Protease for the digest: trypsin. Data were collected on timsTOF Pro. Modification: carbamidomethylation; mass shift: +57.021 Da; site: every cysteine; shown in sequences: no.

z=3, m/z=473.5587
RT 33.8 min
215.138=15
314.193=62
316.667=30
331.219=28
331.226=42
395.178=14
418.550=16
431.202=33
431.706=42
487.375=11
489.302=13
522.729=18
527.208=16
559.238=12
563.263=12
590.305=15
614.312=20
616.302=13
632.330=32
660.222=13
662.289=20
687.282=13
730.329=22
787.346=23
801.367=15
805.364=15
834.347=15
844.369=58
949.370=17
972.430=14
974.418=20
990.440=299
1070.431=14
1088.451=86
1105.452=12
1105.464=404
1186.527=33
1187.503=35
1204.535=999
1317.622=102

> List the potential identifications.
#1 TLVDEGGDWDRR (secure, 99%)

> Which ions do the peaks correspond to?
- b2, 215.138
- y2-NH3, 314.193
- y4 2+, 316.667
- y2, 331.219
- y7 2+, 431.202
- y4-H2O, 614.312
- y4, 632.330
- y5-NH3, 730.329
- b8, 787.346
- y7-NH3, 844.369
- y8-H2O, 972.430
- y8, 990.440
- b10-H2O, 1070.431
- b10, 1088.451
- y9, 1105.464
- y10-H2O, 1186.527
- y10-NH3, 1187.503
- y10, 1204.535
- y11, 1317.622